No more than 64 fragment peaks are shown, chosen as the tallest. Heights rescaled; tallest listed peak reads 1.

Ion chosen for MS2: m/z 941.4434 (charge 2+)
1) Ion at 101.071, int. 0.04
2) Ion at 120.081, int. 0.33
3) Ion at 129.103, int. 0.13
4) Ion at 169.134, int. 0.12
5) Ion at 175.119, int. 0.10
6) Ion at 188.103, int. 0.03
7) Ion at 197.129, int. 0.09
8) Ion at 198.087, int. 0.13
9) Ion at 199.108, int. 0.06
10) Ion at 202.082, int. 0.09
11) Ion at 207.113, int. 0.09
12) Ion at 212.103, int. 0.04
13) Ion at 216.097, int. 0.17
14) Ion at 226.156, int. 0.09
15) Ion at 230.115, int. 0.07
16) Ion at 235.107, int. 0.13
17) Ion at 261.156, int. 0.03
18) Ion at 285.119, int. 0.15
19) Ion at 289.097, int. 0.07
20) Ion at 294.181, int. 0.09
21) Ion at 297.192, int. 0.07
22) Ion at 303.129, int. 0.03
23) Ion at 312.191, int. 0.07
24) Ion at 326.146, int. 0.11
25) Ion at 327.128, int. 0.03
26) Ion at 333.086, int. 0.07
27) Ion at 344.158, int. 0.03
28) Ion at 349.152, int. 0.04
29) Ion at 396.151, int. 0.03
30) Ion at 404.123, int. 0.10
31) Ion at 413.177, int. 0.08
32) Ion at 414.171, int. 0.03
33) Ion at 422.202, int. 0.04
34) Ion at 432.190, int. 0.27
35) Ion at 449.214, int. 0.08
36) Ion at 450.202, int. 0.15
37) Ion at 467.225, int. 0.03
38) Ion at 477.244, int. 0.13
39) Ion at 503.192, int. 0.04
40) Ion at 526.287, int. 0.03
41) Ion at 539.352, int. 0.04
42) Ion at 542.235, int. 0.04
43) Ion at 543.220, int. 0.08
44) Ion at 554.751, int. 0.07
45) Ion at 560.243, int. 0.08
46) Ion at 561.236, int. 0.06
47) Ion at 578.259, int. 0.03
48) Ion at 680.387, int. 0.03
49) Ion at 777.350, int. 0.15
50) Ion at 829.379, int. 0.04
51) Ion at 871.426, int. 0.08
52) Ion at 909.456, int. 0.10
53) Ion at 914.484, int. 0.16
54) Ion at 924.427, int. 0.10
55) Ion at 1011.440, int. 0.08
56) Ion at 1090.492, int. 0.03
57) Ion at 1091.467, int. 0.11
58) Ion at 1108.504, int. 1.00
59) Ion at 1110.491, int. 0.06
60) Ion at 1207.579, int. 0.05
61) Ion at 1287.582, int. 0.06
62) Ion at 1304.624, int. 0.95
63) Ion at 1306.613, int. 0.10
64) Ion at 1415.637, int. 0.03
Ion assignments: [(101.07, "imm Q"), (120.08, "imm F"), (169.13, "int PV-CO"), (175.12, "y1"), (188.10, "int NT-CO"), (197.13, "int PV"), (198.09, "int NT-H2O"), (202.08, "int SN"), (207.11, "a2"), (212.10, "int TQ-H2O"), (216.10, "int NT"), (230.12, "int TQ"), (235.11, "b2"), (285.12, "int SNT-H2O"), (294.18, "int PVP"), (303.13, "int SNT"), (326.15, "int NTQ-H2O"), (344.16, "int NTQ"), (349.15, "b3"), (422.20, "a4"), (432.19, "b4-H2O"), (450.20, "b4"), (477.24, "y4"), (554.75, "y10 2+"), (560.24, "b5-H2O"), (561.24, "b5-NH3"), (578.26, "b5"), (777.35, "y7"), (871.43, "b8"), (924.43, "y8"), (1011.44, "y9"), (1090.49, "y10-H2O"), (1091.47, "y10-NH3"), (1108.50, "y10"), (1207.58, "y11"), (1287.58, "y12-NH3"), (1304.62, "y12"), (1415.64, "y13-NH3")]
Top candidate: FSNTQPVPSFGNENSTR (very strong)
Chemical formula: C80H120N24O29; Monoisotopic mass: 1880.8653 Da; Bonds covered: 11 of 16; Taxon: Neurospora crassa; Measured neutral mass: 1880.872 Da

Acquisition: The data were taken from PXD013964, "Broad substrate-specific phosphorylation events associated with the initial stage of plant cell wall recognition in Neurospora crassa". In terms of species, the sample is from Neurospora crassa. Experimental condition: strain: FGSC 2489; genotype: wild type; medium: Vogel's salts, pre-grown on 2% sucrose; treatment: D-galacturonic acid + L-rhamnose; dose: 1 mM each; time: 2 minute. Digestion enzyme: trypsin. Instrument: Q Exactive.